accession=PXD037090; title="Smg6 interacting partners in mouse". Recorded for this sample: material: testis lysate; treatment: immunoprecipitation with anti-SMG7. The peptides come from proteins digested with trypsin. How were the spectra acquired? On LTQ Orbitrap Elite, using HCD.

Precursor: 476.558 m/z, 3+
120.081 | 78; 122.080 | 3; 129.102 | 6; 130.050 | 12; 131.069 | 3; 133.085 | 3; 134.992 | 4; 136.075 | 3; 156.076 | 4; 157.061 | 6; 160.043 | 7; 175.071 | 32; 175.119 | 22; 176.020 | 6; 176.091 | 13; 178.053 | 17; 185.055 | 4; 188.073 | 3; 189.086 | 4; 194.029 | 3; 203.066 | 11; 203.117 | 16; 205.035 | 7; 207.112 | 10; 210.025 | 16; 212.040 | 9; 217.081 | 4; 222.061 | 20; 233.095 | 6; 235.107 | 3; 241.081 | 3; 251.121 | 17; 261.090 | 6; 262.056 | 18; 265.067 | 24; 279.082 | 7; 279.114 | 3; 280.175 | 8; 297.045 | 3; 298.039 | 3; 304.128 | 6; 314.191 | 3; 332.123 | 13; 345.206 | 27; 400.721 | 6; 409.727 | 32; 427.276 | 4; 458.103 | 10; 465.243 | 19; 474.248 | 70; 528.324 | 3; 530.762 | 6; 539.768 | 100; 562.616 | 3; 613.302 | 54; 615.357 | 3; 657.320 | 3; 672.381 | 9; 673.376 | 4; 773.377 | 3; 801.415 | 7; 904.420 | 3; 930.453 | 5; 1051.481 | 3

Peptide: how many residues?
Number of residues: 12.

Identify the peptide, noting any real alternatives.
DSFMEEGSTLRR
Certainty: high, 99%

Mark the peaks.
120.081 [imm. F] | 175.071 [a2] | 175.119 [y1] | 185.055 [b2-H2O] | 189.086 [internal ST] | 203.066 [b2] | 207.112 [internal SF-CO] | 233.095 [internal ME-CO] | 235.107 [internal SF] | 251.121 [internal FM-CO] | 261.090 [internal ME] | 279.114 [internal FM] | 314.191 [y2-NH3] | 332.123 [b3-H2O] | 345.206 [y6++] | 400.721 [y7-H2O++] | 409.727 [y7++] | 427.276 [y3-NH3] | 465.243 [y8-H2O++] | 474.248 [y8++] | 528.324 [y4-NH3] | 530.762 [y9-H2O++] | 539.768 [y9++] | 613.302 [y10++] | 615.357 [y5-NH3] | 672.381 [y6-NH3] | 801.415 [y7-NH3]

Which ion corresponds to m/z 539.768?
You are looking at y9++ at m/z 539.768, which corresponds to the last 9 residues (MEEGSTLRR), charge 2+.

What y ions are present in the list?
y1, y6, y7, y8, y9 and y10.

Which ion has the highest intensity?
m/z 539.768 is identified as y9++, representing the last 9 residues (MEEGSTLRR), charge 2+.